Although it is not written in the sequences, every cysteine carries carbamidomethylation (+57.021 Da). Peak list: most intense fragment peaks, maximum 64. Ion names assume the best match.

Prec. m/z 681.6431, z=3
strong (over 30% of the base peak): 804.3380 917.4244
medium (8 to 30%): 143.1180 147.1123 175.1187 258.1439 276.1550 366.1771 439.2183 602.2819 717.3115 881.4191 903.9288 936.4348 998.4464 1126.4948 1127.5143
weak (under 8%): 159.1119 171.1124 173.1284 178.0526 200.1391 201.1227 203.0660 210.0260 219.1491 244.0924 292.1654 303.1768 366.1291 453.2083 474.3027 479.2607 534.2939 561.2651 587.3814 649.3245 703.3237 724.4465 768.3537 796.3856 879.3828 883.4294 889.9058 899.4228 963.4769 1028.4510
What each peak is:
147.1123 y1
276.1550 y2
439.2183 y3
602.2819 y4
717.3115 y5
804.3380 y6
917.4244 y7
292.1654 b2
534.2939 b4
649.3245 b5
796.3856 b6
883.4294 b7
998.4464 b8
1126.4948 b9
258.1439 y2-18
899.4228 y7-18
1028.4510 y8-17
173.1284 int. LS-28
201.1227 int. LS
203.0660 int. SD
244.0924 int. DQ
366.1291 int. SDY
Potential peptides:
- YKLQ(+0.98)DFSDQLSDYYEK - strong, 95%
Chemical formula: C93H131N19O33; Precursor error: -4.0 ppm; Matched intensity: 61%; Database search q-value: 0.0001; Protein: Apolipoprotein B-100 (APOB, P04114); Protein positions: 4497-4512; Organism: Homo sapiens

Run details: The sample was obtained from Homo sapiens. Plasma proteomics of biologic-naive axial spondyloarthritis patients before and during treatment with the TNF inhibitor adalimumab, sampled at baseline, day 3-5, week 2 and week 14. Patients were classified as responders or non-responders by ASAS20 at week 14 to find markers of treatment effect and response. Protein digestion was performed with trypsin. These spectra were measured on Q Exactive HF.